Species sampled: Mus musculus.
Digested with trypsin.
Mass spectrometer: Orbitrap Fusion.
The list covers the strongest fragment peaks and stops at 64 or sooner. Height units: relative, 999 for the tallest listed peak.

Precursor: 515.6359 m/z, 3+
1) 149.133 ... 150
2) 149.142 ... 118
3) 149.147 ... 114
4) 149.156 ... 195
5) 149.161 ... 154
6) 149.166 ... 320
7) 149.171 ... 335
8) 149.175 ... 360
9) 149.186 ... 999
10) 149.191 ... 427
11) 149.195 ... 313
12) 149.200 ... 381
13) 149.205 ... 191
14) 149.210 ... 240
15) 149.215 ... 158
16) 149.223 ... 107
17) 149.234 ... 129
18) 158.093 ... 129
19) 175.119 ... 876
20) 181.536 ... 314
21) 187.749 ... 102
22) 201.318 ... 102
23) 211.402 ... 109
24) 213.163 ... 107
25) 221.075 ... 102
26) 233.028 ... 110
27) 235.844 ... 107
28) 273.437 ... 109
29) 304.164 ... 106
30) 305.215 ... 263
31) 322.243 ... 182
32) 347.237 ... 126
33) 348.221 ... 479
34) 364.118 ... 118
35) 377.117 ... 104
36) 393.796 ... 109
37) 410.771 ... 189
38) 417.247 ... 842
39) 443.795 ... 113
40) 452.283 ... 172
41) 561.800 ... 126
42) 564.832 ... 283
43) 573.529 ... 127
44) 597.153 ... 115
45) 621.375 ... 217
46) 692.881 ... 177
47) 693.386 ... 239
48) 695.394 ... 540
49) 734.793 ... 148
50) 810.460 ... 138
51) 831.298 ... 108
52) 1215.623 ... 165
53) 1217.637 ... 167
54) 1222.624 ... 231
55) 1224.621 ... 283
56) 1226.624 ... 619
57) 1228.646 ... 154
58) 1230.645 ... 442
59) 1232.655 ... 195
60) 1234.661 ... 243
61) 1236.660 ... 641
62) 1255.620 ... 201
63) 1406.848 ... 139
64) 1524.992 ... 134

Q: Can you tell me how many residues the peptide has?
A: Number of residues: 7.

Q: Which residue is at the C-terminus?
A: R = arginine.

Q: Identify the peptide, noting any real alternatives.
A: [TMTpro]-FEK[TMTpro]DLER - probable, 90%

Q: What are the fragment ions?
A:
175.119	y1 +R
304.164	y2 +E
417.247	y3 +L
452.283	b1 +[TMTpro]-F
564.832	b4++ +EK[TMTpro]D
621.375	b5++ +L
158.093	y1-NH3
305.215	intact tag

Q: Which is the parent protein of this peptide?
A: V-type proton ATPase subunit D (Atp6v1d, P57746), residues 216 to 222.